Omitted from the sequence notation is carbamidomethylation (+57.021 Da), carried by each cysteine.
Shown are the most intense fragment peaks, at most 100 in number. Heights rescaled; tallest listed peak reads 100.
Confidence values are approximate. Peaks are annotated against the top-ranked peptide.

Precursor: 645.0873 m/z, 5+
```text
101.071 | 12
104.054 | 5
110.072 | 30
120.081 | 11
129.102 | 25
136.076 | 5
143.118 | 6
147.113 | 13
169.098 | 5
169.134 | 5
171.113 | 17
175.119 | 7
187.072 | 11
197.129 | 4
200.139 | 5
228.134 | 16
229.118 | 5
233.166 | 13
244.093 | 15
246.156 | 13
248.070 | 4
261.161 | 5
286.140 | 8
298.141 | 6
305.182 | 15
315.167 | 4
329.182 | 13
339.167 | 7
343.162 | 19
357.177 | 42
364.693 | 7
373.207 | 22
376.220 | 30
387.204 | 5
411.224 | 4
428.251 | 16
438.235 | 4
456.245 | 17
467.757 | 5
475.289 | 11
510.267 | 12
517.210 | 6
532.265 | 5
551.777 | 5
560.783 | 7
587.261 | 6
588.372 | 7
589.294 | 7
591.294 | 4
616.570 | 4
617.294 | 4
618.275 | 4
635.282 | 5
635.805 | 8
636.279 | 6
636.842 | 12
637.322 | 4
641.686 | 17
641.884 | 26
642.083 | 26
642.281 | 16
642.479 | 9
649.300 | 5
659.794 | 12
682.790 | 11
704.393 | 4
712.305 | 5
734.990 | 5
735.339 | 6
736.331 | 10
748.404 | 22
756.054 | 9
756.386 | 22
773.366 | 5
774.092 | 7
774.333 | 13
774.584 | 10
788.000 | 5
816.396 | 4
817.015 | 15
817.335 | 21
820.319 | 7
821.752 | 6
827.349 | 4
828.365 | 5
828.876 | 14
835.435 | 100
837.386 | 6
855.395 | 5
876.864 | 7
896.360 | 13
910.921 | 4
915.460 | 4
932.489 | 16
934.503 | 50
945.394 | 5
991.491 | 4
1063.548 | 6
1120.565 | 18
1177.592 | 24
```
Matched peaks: y(1) +R 175.12, y(2) +A 246.16, y(5) +MEE 635.28, y(6) +T 736.33, y(7) +C 896.36, y(8)²⁺ +H 517.21, y(11)²⁺ +SPF 682.79, y(13)²⁺ +CD 820.32, y(14)²⁺ +I 876.86, y(15)²⁺ +H 945.39, y(19)³⁺ 788.00, y(20)³⁺ +S 817.02, b(7)²⁺ 387.20, b(11)²⁺ 617.29, b(5)-H2O²⁺ 286.14, p-NH3⁵⁺ 641.69, immonium M 104.05, immonium H 110.07, immonium F 120.08, p-NH3⁵⁺ iso1 641.88, p-NH3⁵⁺ iso2 642.08, p-NH3⁵⁺ iso3 642.28
Top hit: KCDKGAISCVNVHICDSPFHCTMEEAR, 99%
Molecular formula: C131H209N41O44S5; Share of listed intensity explained: 22%; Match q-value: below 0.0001; From protein: Inorganic pyrophosphatase 2, mitochondrial (Ppa2, Q91VM9); Protein positions: 277-303
Looks chimeric with: LGGEVSCLVAGTK [z=2] - y(1) 147.11, b(2) 171.11, b(3) 228.13, y(3) 305.18, b(4) 357.18, y(4) 376.22, b(5) 456.25, y(5) 475.29, y(6) 588.37, y(7) 748.40, b(8) 816.40, y(8) 835.44, b(9) 915.46, y(9) 934.50, y(10) 1063.55, y(11) 1120.57, y(12) 1177.59

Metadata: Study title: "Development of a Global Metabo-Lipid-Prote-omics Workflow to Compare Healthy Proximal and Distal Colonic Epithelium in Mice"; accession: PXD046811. The analysed material came from Mus musculus. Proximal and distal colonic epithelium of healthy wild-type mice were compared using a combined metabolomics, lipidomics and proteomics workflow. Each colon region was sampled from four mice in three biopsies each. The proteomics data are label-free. Sample details: genotype: wild type; health: healthy. Protease for the digest: trypsin. Tandem mass spectra were obtained on Q Exactive HF-X by means of HCD fragmentation.